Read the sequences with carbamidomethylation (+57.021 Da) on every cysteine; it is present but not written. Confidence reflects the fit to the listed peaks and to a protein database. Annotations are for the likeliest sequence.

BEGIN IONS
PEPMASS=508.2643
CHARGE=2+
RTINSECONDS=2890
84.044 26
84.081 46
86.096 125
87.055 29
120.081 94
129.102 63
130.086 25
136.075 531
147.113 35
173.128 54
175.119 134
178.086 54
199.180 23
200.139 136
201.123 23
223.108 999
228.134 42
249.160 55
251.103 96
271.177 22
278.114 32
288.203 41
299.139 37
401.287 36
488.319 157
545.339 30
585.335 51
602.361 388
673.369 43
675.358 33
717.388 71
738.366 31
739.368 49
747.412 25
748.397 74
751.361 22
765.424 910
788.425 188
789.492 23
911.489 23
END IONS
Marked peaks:
175.119: y1+ +R
288.203: y2+ +I
401.287: y3+ +L
488.319: y4+ +S
602.361: y5+ +N
765.424: y6+ +Y
251.103: b2+ +SY
271.177: y2-NH3+
585.335: y5-NH3+
747.412: y6-H2O+
748.397: y6-NH3+
223.108: a2+
173.128: internal SL-CO
201.123: internal SL
278.114: internal YN
86.096: imm. L/I
87.055: imm. N
136.075: imm. Y
Proposed sequence: SYYNSLIR (0.99)
Formula: C46H70N12O14
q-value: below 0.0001
Protein match: Uncharacterized protein (KIW84_031071, A0A9D4XPS4)
Observed mass: 1014.514 Da

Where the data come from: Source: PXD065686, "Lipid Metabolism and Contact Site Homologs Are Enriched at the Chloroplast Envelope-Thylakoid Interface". Sample: Lathyrus oleraceus. The study asks how lipids move from the chloroplast envelope to the thylakoid membrane, testing for direct membrane contacts. Pea chloroplast membranes were split into inner envelope and thylakoid fractions and then separated on continuous sucrose gradients. Serial gradient fractions were profiled by proteomics to find proteins enriched in an intermediate-density membrane population. Sample conditions: material: chloroplast membrane fraction; extract: sucrose gradient membrane fraction, in-gel tryptic digest. Digest: trypsin. The mass spectrometer was Orbitrap Eclipse.